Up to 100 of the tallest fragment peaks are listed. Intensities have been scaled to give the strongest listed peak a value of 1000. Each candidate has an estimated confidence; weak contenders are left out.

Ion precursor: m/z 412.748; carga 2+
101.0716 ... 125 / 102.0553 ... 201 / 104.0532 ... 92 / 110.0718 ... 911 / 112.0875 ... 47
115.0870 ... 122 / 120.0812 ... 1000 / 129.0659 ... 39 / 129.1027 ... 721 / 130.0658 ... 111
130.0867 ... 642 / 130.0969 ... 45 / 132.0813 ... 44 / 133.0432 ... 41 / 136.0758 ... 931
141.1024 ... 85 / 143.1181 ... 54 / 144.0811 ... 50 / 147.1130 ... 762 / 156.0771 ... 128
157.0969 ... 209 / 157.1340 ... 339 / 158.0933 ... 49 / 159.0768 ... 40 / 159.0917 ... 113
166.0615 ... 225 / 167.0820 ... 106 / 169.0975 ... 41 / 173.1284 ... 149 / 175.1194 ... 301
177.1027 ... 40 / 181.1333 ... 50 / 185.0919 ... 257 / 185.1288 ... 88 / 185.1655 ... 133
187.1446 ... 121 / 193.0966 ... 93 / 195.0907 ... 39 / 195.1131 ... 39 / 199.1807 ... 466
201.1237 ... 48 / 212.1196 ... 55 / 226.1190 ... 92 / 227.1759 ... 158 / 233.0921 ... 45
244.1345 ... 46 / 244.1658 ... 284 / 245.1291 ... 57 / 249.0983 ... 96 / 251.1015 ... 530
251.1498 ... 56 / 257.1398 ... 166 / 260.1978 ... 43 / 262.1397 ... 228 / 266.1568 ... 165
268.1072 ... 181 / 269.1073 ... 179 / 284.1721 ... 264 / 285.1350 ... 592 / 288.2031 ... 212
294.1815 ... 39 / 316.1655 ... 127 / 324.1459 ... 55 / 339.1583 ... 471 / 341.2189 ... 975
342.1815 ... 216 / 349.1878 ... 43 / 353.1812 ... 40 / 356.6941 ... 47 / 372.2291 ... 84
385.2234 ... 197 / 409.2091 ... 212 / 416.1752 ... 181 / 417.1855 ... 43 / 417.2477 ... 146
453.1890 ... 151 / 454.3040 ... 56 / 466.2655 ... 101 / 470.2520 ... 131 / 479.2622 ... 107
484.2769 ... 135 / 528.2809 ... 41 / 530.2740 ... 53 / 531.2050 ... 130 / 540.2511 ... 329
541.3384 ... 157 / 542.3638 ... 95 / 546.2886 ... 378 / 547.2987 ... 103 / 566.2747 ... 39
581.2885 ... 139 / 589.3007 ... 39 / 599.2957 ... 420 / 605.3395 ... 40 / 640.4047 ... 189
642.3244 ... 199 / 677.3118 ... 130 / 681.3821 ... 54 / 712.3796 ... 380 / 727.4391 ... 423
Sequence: PSVSLPPK
Probability correct: 99%
Modified residues: none | Elemental formula: C38H65N9O11 | Explained intensity: 26% | Bonds covered: 7 of 7 | Protein: N-alpha-acetyltransferase 15, NatA auxiliary subunit (NAA15, F1NVR6) | Protein positions: 2-9 | Precursor neutral mass: 823.481 Da
Peak identities:
129.1027,y1-H2O
130.0867,y1-NH3
147.1130,y1
157.0969,a2
167.0820,b2-H2O
185.0919,b2
244.1658,y2
341.2189,y3
353.1812,b4-H2O
454.3040,y4
466.2655,b5-H2O
484.2769,b5
541.3384,y5
640.4047,y6
727.4391,y7

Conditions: The sample: organism: Gallus gallus; fraction: high-pH fraction 7. Cleavage enzyme: trypsin. The peptide ions were fragmented by HCD; the mass spectrometer was Q Exactive.